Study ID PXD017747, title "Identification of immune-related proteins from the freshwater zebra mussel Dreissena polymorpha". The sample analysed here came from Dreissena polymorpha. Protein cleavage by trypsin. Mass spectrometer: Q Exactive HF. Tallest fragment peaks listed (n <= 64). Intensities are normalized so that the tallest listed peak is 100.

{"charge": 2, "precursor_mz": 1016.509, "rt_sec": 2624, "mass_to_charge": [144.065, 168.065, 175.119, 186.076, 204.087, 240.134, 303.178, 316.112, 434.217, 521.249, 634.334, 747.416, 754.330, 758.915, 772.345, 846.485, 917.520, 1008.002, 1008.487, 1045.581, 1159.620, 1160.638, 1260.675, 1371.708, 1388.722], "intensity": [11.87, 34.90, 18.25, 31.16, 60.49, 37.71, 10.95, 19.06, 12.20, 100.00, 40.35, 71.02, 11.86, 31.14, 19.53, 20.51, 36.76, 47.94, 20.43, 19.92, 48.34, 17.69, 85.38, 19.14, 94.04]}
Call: AEGEEKQTNQAVLISMQR (99%)
Bond coverage: 13 of 17
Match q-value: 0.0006
Protein's organism: Dreissena polymorpha
Neutral mass: 2031.003 Da
Order not fixed by the main ion series: A1-E5
Explained peaks: [(175.119, "y1+"), (303.178, "y2+"), (316.112, "internal EGE"), (434.217, "y3+"), (521.249, "y4+"), (634.334, "y5+"), (747.416, "y6+"), (754.330, "b7-H2O+"), (758.915, "y13++"), (772.345, "b7+"), (846.485, "y7+"), (917.520, "y8+"), (1008.002, "precursor-NH3++"), (1045.581, "y9+"), (1159.620, "y10+"), (1260.675, "y11+"), (1371.708, "y12-NH3+"), (1388.722, "y12+")]